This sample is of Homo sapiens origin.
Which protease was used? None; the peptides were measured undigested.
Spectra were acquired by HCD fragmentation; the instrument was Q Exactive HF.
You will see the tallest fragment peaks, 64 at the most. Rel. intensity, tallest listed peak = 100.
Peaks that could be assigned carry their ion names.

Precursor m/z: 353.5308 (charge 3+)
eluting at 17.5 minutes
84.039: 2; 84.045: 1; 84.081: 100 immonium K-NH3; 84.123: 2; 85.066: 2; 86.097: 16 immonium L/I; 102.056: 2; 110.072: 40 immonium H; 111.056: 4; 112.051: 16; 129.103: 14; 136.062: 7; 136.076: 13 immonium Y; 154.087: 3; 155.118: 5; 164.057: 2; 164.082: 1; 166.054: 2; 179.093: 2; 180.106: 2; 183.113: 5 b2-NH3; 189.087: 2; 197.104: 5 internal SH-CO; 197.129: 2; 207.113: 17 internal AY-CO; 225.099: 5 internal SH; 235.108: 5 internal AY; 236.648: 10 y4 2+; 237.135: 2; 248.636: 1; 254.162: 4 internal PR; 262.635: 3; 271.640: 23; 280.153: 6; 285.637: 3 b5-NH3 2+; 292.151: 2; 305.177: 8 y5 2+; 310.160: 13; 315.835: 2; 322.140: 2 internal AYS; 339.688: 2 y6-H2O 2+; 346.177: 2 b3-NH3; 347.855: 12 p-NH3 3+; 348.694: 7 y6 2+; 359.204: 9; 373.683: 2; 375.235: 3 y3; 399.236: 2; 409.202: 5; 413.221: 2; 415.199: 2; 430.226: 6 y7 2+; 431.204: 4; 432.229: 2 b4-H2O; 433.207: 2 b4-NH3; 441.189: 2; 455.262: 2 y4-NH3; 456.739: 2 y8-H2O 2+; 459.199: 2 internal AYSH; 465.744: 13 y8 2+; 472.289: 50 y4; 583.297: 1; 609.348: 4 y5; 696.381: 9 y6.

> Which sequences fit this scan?
KAYSHPRSL - secure

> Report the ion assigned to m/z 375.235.
The peak at m/z 375.235 comes from y3, that is, the last 3 residues (RSL), charge 1+.

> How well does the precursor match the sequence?
Since the calculated m/z is 353.5296, the error works out to +3.5 ppm.